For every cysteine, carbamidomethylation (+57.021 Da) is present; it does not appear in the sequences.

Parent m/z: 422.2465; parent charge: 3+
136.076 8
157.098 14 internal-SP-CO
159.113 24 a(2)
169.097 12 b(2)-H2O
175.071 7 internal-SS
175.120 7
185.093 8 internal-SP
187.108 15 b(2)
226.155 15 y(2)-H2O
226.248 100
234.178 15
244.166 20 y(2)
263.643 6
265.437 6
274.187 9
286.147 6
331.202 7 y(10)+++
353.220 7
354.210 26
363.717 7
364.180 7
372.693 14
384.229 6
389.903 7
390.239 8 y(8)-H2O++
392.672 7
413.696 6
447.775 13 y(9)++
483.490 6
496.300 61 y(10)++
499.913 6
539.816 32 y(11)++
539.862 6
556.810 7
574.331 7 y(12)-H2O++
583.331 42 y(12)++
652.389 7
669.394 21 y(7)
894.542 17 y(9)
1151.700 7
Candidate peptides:
1. VSSPPKPVSAAPK, 0.99
Formula: C57H97N15O17
Calculated mass: 1263.7187 Da
Precursor error: -0.8 ppm
Explained intensity: 53%
Bonds covered: 6 of 12
Observed mass: 1263.718 Da

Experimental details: The sample is from Arabidopsis thaliana. Conditions of this sample: strain: Col-0; genotype: wild type; material: root; treatment: abscisic acid (ABA); dose: 50 µM; time: 0 min; extract: phosphopeptide enrichment (HAMMOC). The digesting enzyme was trypsin. Recorded with HCD fragmentation (instrument: Q Exactive).